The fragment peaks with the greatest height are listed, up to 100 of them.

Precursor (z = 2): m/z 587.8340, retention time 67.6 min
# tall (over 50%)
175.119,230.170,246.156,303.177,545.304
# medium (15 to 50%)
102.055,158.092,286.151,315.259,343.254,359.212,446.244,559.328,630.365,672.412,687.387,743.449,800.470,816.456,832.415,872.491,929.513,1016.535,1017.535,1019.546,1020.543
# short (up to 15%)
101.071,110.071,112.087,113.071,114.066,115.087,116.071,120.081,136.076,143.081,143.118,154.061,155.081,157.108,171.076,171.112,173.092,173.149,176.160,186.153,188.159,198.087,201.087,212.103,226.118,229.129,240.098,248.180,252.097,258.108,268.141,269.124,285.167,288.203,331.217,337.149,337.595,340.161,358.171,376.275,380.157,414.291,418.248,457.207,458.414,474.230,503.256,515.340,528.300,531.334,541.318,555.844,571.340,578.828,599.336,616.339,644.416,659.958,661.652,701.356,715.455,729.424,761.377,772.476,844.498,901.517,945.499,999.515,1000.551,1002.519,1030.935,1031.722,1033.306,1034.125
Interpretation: (+229.16)-IATDGIEAR, 0.95
PTMs: a TMT 6/10/11-plex tag on the N-terminus
Formula: C47[13C]4H88N13[15N]O17
Theoretical neutral mass: 1173.6556 Da
Precursor mass error: -1.9 ppm
Matched intensity: 45%
Cleavages seen: 8 of 8
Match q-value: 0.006
Source protein: RelA-associated inhibitor (Ppp1r13l, Q5I1X5)
Taxon: Mus musculus
Observed mass: 1173.653 Da
Residues whose order the peaks leave open: none
Marked peaks: cleaved tag (230.170); y1 (175.119); y2 (246.156); y5 (545.304); b5 (687.387); b4 (630.365); y1-NH3 (158.092); b1 (343.254); a1 (315.259); y8 (832.415); b6 (800.470); Imm-E (102.055); b7 (929.513); Imm-R-NH3 (112.087); b2 (414.291); a6 (772.476); y2-NH3 (229.129); prec-H2O++ (578.828); y7 (761.377); b8 (1000.551); b3 (515.340); y1-H2O (157.108); a7 (901.517); y3-NH3 (358.171)
Probably mixed in: (+229.16)-ESLLAEQR (2+), giving y2 (303.177); b2 (446.244); y4 (503.256); b3 (559.328); y5 (616.339); b4 (672.412); y6 (729.424); b5 (743.449); y7 (816.456); b6 (872.491)

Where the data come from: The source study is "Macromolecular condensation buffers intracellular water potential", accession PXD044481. Sample: Mus musculus. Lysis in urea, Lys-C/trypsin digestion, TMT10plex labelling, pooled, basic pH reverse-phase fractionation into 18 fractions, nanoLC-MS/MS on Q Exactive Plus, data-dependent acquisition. The sample: material: primary lung fibroblasts; tmt channels: control, hypoosmotic, hyperosmotic, low temperature, high temperature (duplicates) mixed in one run. Protein digestion was performed with trypsin. MS2 fragmentation method: HCD.